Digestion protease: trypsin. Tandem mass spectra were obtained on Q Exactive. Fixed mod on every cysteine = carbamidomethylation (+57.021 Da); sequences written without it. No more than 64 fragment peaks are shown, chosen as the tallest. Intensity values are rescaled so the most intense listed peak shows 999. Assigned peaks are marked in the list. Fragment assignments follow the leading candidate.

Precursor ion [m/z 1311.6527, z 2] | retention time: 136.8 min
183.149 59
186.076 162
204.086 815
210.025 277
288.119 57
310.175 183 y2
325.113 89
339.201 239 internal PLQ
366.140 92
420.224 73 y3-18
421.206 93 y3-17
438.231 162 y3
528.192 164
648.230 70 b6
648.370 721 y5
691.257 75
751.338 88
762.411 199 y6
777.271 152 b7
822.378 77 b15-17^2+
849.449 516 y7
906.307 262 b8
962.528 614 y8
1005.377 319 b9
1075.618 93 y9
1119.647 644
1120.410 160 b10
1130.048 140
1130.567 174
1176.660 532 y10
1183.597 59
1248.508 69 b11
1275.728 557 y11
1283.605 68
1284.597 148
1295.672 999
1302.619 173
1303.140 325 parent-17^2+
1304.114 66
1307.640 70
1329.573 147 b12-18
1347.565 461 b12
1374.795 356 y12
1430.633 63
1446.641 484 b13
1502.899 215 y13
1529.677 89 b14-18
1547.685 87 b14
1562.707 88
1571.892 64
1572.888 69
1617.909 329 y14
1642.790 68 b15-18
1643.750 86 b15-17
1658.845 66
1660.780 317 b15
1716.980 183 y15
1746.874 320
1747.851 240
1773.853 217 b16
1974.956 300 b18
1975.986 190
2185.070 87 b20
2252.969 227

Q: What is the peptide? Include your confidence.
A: AGECTEEEVDKVVTIISNPLQYK
Conf.: 0.99
Other candidates: n/a

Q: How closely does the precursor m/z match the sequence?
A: Against the calculated m/z of 1311.6520, the error is +0.5 ppm.

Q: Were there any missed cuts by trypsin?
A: 1 left uncut: after K11.

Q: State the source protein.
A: Small ribosomal subunit protein uS13 (RpS18, P41094), residues 56 to 78; the same sequence is also encoded elsewhere (other genes: 2).